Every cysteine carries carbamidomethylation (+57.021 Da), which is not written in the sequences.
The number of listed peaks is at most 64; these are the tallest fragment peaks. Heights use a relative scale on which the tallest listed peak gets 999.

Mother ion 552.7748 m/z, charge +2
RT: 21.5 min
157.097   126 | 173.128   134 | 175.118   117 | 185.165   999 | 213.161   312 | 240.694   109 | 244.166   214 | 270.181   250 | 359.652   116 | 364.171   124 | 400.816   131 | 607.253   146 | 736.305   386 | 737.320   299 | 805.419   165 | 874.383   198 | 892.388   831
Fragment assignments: 364.171 y3 +HAH | 607.253 y6 +EGG | 736.305 y7 +E | 892.388 y9 +GV | 213.161 b2 +LV | 270.181 b3 +G | 359.652 y7-H2O^2 | 874.383 y9-H2O | 185.165 a2 | 157.097 int(VG)
Suggested sequence: LVGVEEGGHAH
Reliability: very strong, 99%
Elemental formula: C47H73N15O16; Matched intensity: 75%; Bonds covered: 5 of 10; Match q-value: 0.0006

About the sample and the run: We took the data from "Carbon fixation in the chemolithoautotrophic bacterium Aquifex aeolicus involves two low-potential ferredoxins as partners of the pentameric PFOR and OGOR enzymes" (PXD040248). Organism(s): Aquifex aeolicus. The sample was digested using trypsin. Fragmentation was carried out by HCD, with Q Exactive as the instrument.